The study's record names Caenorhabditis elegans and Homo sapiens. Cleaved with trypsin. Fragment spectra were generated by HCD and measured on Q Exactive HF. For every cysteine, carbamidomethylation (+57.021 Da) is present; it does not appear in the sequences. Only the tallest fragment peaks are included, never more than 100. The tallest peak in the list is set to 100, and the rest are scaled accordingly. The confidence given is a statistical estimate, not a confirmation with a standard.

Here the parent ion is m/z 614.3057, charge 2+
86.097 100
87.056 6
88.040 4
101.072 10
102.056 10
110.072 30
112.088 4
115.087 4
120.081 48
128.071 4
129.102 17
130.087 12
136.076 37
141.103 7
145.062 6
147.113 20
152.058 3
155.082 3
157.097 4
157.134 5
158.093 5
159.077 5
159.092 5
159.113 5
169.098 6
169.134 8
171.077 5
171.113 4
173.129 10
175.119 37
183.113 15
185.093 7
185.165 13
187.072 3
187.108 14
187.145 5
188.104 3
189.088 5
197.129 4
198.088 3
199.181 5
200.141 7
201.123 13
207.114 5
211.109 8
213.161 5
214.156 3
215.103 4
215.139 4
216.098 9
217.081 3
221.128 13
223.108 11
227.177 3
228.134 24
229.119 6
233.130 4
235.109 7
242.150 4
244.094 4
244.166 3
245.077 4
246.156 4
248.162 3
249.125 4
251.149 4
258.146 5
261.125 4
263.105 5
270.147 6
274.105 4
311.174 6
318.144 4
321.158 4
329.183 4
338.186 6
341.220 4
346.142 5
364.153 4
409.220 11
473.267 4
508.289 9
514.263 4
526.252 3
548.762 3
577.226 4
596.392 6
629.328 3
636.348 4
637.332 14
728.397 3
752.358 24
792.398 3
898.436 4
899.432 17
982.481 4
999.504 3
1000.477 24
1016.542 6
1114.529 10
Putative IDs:
1) INTFDQ[Deamidated]VAYR: firm, 99%
Calculated monoisotopic mass: 1226.5932 Da
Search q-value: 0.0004
Protein: Vitellogenin-6 (vit-6, P18948)
Residues: 1349-1358
Observed mass: 1226.597 Da
Residues the ladder does not order: none
Peak labels: imm(L/I) at 86.097 | imm(N) at 87.056 | imm(D) at 88.040 | imm(R-NH3) at 112.088 | imm(F) at 120.081 | imm(Y) at 136.076 | y1-NH3 at 158.093 | internal-VA at 171.113 | y1 at 175.119 | internal-NT-CO at 188.104 | internal-NT-H2O at 198.088 | a2 at 200.141 | internal-Q[Deamidated]V-CO at 201.123 | internal-AY-CO at 207.114 | b2-NH3 at 211.109 | internal-NT at 216.098 | internal-DQ[Deamidated]-CO at 217.081 | internal-TF-CO at 221.128 | b2 at 228.134 | internal-Q[Deamidated]V at 229.119 | internal-AY at 235.109 | internal-DQ[Deamidated] at 245.077 | internal-TF at 249.125 | internal-FD at 263.105 | b3-H2O at 311.174 | y2-NH3 at 321.158 | b3 at 329.183 | y2 at 338.186 | internal-TFD-H2O at 346.142 | internal-TFD at 364.153 | y3 at 409.220 | y4 at 508.289 | y9-H2O++ at 548.762 | y5 at 637.332 | y6 at 752.358 | y7 at 899.432 | y8 at 1000.477 | y9 at 1114.529